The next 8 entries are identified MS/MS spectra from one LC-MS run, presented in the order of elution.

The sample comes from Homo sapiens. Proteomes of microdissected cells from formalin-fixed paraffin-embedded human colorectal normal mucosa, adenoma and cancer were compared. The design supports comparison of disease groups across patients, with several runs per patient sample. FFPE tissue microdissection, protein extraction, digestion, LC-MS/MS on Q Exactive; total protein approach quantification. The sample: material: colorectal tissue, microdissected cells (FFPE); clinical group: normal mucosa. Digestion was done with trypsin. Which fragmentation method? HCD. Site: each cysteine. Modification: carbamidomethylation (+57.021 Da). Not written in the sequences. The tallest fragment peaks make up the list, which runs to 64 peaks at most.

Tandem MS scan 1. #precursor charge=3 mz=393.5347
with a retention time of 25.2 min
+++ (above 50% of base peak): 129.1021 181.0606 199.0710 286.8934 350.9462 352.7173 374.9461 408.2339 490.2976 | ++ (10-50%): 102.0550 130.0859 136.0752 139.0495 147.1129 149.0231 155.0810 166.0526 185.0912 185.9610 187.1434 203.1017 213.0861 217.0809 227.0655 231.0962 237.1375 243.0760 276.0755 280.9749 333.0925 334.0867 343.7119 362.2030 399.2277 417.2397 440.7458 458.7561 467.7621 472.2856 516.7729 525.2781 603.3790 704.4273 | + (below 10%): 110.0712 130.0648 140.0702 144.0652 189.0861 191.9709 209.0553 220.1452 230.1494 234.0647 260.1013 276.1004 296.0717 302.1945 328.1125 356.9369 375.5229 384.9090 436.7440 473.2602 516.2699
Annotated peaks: 102.0550: a1 | 129.1021: y1-H2O | 130.0859: y1-NH3 | 147.1129: y1 | 203.1017: internal TE-CO | 213.0861: internal TE-H2O | 217.0809: a2 | 227.0655: b2-H2O | 230.1494: y2-H2O | 231.0962: internal TE | 237.1375: y4-NH3^2+ | 302.1945: y5^2+ | 328.1125: b3-H2O | 343.7119: y6-H2O^2+ | 352.7173: y6^2+ | 362.2030: y3 | 408.2339: y7-H2O^2+ | 417.2397: y7^2+ | 458.7561: y8-H2O^2+ | 467.7621: y8^2+ | 472.2856: y4-H2O | 490.2976: y4 | 516.2699: y9-H2O^2+ | 525.2781: y9^2+ | 603.3790: y5 | 704.4273: y6
Potential peptides:
1) EDTETIKNTK: secure

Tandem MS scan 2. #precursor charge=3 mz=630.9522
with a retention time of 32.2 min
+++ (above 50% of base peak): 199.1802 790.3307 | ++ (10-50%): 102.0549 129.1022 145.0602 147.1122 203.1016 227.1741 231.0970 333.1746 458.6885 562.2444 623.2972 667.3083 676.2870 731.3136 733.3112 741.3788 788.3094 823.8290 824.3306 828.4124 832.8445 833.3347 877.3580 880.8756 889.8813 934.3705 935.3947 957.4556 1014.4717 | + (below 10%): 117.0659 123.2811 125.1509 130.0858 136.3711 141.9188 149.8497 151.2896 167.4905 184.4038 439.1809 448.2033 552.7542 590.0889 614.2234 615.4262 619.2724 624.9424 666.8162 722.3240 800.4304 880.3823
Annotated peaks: 102.0549: imm E | 117.0659: internal GS-CO | 129.1022: y1-H2O | 130.0858: y1-NH3 | 145.0602: internal GS | 147.1122: y1 | 199.1802: a2 | 227.1741: b2 | 333.1746: y3 | 439.1809: y9^2+ | 448.2033: y4 | 458.6885: y10-H2O^2+ | 562.2444: y5 | 624.9424: prec-H2O^3+ | 676.2870: y6 | 722.3240: b15^2+ | 733.3112: y7 | 741.3788: b7 | 790.3307: y8 | 823.8290: y17-H2O^2+ | 824.3306: y17-NH3^2+ | 828.4124: b8 | 832.8445: y17^2+ | 877.3580: y9 | 880.3823: y18-H2O^2+ | 880.8756: y18-NH3^2+ | 934.3705: y10 | 957.4556: b9 | 1014.4717: b10
Potential peptides:
1) LIERDGGSEGSGGNNDGEK: secure

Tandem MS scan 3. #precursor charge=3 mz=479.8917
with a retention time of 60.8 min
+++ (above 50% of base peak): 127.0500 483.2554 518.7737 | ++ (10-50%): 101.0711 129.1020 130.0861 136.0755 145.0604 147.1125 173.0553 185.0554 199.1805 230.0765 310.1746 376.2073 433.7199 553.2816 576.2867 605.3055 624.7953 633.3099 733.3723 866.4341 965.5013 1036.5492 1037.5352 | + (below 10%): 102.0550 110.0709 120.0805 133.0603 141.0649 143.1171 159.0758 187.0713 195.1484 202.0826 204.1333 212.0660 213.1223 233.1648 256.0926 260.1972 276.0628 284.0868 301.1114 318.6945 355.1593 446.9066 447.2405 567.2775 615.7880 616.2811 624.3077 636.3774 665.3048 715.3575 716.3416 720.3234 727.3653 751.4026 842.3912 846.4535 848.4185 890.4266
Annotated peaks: 129.1020: y1-H2O | 130.0861: y1-NH3 | 136.0755: imm Y | 145.0604: a2 | 147.1125: y1 | 159.0758: internal N[Deamidated]A-CO | 173.0553: b2 | 187.0713: internal N[Deamidated]A | 202.0826: internal DN-CO | 230.0765: internal DN | 301.1114: internal NN[Deamidated]A | 310.1746: y2 | 318.6945: y5^2+ | 376.2073: y6^2+ | 433.7199: y7^2+ | 483.2554: y8^2+ | 518.7737: y9^2+ | 567.2775: y10-H2O^2+ | 576.2867: y10^2+ | 624.3077: y11-H2O^2+ | 624.7953: y11-NH3^2+ | 633.3099: y11^2+ | 636.3774: y5 | 751.4026: y6 | 848.4185: y7-H2O | 866.4341: y7 | 965.5013: y8 | 1036.5492: y9
Potential peptides:
1) GDNN[Deamidated]AVDDRGLYK: secure

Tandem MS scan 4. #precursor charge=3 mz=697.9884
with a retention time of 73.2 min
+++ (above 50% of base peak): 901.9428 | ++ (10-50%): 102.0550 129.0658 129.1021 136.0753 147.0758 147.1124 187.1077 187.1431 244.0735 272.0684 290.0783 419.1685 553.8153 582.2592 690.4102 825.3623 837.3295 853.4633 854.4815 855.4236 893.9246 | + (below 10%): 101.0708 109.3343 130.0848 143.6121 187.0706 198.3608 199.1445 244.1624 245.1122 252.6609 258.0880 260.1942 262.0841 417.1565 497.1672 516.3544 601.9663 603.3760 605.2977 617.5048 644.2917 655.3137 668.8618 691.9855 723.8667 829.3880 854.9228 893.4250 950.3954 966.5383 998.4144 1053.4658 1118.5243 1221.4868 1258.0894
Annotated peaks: 101.0708: internal GA-CO | 102.0550: a1 | 129.0658: internal GA | 129.1021: y1-H2O | 130.0848: y1-NH3 | 136.0753: imm Y | 147.1124: y1 | 258.0880: internal CP | 260.1942: y2 | 262.0841: a2 | 272.0684: b2-H2O | 290.0783: b2 | 516.3544: y5 | 603.3760: y6 | 690.4102: y7 | 691.9855: prec-H2O^3+ | 723.8667: y13^2+ | 853.4633: y8 | 893.4250: y16-NH3^2+ | 893.9246: y16-NH3^2+ M+1 | 901.9428: y16^2+ | 966.5383: y9 | 1221.4868: b10-H2O
Potential peptides:
1) ECPCVHNNDLYSSGAKIK: probable

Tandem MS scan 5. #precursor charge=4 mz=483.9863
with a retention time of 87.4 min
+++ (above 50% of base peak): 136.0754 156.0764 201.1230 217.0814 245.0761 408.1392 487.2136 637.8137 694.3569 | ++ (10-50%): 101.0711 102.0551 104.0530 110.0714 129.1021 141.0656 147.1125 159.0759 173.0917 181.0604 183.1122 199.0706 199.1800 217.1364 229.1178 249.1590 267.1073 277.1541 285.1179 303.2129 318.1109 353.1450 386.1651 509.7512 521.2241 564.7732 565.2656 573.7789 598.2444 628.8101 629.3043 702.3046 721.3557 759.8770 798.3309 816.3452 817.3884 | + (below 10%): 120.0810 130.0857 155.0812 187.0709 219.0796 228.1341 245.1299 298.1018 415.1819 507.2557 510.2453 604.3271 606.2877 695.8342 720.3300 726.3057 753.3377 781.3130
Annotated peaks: 101.0711: imm Q | 102.0551: imm E | 104.0530: imm M | 129.1021: y1-H2O | 130.0857: y1-NH3 | 147.1125: y1 | 201.1230: a2 | 229.1178: b2 | 303.2129: y2 | 318.1109: internal ADM | 415.1819: b4 | 509.7512: y7^2+ | 628.8101: y9-H2O^2+ | 629.3043: y9-NH3^2+ | 637.8137: y9^2+ | 694.3569: y10^2+ | 759.8770: y11^2+ | 817.3884: y12^2+
Potential peptides:
1) VEADMIQQREEWDRK: secure

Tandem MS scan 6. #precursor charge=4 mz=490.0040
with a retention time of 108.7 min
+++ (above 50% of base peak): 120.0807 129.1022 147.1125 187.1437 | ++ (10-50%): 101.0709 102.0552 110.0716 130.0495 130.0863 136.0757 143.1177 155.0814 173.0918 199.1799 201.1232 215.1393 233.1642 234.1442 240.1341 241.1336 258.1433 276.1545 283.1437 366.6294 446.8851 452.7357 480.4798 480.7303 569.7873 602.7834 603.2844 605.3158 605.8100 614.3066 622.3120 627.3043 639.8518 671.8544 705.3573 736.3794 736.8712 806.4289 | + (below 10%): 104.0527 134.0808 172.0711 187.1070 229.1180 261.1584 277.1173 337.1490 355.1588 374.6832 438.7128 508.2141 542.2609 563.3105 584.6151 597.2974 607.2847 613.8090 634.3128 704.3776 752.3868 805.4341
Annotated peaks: 102.0552: a1 | 104.0527: imm M | 129.1022: y1-H2O | 130.0863: y1-NH3 | 147.1125: y1 | 173.0918: a2 | 258.1433: y2-H2O | 276.1545: y2 | 355.1588: b4-H2O | 374.6832: y6^2+ | 597.2974: b6-H2O | 605.3158: b11^2+ | 613.8090: y10-NH3^2+ | 622.3120: y10^2+ | 639.8518: y11-CH4SO^2+ | 671.8544: y11^2+ | 704.3776: y12-CH4SO^2+ | 736.3794: y12^2+
Potential peptides:
1) EAATLEVERPLPM[Oxidation]EVEK: probable

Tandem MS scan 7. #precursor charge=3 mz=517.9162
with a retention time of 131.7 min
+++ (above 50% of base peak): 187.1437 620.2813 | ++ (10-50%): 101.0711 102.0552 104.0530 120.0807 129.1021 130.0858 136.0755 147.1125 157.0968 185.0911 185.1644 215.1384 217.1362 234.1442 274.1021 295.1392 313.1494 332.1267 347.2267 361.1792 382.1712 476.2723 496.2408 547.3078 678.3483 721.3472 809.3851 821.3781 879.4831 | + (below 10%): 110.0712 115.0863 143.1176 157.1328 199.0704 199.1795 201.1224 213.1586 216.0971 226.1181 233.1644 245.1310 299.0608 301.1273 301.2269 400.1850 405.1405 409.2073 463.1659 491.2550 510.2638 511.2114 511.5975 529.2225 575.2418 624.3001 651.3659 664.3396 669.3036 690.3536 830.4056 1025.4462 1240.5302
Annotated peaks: 101.0711: imm Q | 102.0552: imm E | 104.0530: imm M | 129.1021: y1-H2O | 130.0858: y1-NH3 | 147.1125: y1 | 187.1437: a2 | 215.1384: b2 | 234.1442: y2 | 295.1392: internal PSQ-H2O | 313.1494: internal PSQ | 332.1267: internal MAE | 347.2267: y3 | 463.1659: internal EMMA | 476.2723: y4 | 529.2225: internal PSQSE | 547.3078: y5 | 669.3036: y12^2+ | 678.3483: y6 | 809.3851: y7 | 1025.4462: y9
Potential peptides:
1) TLPSQSEMMAEISK: secure

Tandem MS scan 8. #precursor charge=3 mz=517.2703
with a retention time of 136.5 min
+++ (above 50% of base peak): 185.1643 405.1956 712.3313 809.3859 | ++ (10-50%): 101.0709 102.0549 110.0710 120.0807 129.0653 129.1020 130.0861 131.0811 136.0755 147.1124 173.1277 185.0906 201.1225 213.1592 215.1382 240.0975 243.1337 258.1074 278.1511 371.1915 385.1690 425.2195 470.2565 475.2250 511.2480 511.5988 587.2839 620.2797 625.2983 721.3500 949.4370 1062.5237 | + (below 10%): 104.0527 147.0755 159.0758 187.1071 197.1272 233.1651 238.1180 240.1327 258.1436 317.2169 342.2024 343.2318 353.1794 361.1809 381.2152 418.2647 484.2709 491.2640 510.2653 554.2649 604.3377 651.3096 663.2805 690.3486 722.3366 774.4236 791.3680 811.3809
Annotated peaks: 101.0709: imm Q | 102.0549: imm E | 104.0527: imm M | 120.0807: imm F | 129.1020: y1-H2O | 130.0861: y1-NH3 | 131.0811: internal GT-CO | 147.1124: y1 | 159.0758: internal GT | 185.0906: internal PS | 185.1643: a2 | 213.1592: b2 | 215.1382: internal IE-CO | 240.0975: internal EQ-H2O | 243.1337: internal IE | 258.1074: internal EQ | 278.1511: y2 | 342.2024: b3 | 353.1794: internal IEQ-H2O | 371.1915: internal IEQ | 385.1690: internal PSAE | 405.1956: y7^2+ | 425.2195: y3 | 470.2565: b4 | 475.2250: y9-H2O^2+ | 511.5988: prec-NH3^3+ | 554.2649: y4 | 625.2983: y5 | 663.2805: internal PSAEFM | 712.3313: y6 | 791.3680: y7-H2O | 809.3859: y7 | 949.4370: y9-H2O | 1062.5237: y10-H2O
Potential peptides:
1) VIEQLGTPSAEFMK: secure